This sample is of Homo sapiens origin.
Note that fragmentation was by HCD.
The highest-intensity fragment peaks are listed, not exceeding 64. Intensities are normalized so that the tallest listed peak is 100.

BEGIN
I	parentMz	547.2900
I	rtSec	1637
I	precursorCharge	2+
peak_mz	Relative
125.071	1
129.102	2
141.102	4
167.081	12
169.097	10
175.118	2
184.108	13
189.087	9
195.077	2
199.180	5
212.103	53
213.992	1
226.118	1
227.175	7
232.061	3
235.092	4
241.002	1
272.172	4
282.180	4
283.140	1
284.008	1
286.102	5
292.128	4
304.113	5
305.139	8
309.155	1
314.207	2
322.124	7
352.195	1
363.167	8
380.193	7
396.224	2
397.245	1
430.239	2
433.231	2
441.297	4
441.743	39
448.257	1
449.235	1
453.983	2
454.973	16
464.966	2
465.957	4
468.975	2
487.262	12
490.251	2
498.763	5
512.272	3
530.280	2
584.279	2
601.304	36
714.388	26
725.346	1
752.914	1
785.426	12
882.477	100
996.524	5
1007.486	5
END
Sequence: PNPAINGSAPR
Assignment confidence: 0.99
Calculated monoisotopic mass: 1092.5676 Da | Precursor mass error: -2.0 ppm | Bond coverage: 9 of 10 | Neutral mass: 1092.565 Da
Labelled peaks: [(175.118, "y1"), (272.172, "y2"), (430.239, "y4"), (487.262, "y5"), (601.304, "y6"), (714.388, "y7"), (785.426, "y8"), (882.477, "y9"), (441.743, "y9(2+)"), (996.524, "y10"), (498.763, "y10(2+)"), (212.103, "b2"), (309.155, "b3"), (380.193, "b4"), (584.279, "y6-NH3"), (433.231, "y9-NH3(2+)"), (490.251, "y10-NH3(2+)"), (195.077, "b2-NH3"), (292.128, "b3-NH3"), (363.167, "b4-NH3"), (184.108, "a2"), (352.195, "a4"), (141.102, "internal-PA-CO"), (169.097, "internal-PA"), (282.180, "internal-PAI"), (283.140, "internal-NPA"), (396.224, "internal-NPAI")]